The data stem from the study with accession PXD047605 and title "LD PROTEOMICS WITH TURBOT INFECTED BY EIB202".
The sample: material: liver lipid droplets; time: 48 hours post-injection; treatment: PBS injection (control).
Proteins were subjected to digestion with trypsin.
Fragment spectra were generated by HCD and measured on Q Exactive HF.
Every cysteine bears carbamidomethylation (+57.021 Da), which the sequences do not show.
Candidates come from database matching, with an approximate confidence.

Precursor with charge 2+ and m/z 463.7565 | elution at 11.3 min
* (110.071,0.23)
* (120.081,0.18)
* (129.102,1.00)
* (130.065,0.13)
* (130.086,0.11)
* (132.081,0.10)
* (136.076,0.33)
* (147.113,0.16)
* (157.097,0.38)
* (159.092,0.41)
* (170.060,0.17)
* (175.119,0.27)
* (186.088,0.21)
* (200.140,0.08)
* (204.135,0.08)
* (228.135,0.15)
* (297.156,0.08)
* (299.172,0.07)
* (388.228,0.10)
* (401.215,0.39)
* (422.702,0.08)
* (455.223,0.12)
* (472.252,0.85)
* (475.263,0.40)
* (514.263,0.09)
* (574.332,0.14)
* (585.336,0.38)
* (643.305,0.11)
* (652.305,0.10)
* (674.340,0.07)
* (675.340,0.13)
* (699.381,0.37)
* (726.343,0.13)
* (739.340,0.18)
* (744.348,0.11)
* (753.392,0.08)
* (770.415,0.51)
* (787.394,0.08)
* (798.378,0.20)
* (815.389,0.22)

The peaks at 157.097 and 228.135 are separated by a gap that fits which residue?
The separation is 71.038, consistent with alanine (A) at residue mass 71.037.

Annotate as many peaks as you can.
175.119 -> y1 +R; 401.215 -> y3 +PE; 472.252 -> y4 +A; 585.336 -> y5 +I; 699.381 -> y6 +N; 770.415 -> y7 +A; 157.097 -> b2 +GV; 228.135 -> b3 +A; 455.223 -> y4-NH3; 753.392 -> y7-NH3; 129.102 -> a2; 200.140 -> a3; 186.088 -> int AN; 299.172 -> int ANI

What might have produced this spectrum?
- GVANIAPER: very strong